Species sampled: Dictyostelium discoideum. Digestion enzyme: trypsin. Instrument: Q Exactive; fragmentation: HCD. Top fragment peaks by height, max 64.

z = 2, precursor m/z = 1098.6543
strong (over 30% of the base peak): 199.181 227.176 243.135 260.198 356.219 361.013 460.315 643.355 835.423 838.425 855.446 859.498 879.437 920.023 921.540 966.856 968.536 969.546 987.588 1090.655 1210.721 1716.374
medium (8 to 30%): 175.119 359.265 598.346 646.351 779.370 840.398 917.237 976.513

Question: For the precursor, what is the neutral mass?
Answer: It comes to 2195.294 Da, via (m/z − 1.00728) × 2.

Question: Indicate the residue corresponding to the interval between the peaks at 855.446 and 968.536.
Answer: The step is 113.090; leucine or isoleucine (L/I) has residue mass 113.084 and matches it.

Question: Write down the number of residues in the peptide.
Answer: The peptide is 19 residues long.

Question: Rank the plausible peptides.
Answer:
- ILELEEQLKLKDNAVTVIK, firm, 99%

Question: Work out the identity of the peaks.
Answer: 260.198 (y2 +IK) | 359.265 (y3 +V) | 460.315 (y4 +T) | 859.498 (y8) | 987.588 (y9 +K) | 227.176 (b2 +IL) | 356.219 (b3 +E) | 598.346 (b5 +LE) | 855.446 (b7 +EQ) | 968.536 (b8 +L) | 838.425 (b7-NH3) | 199.181 (a2) | 243.135 (internal-LE)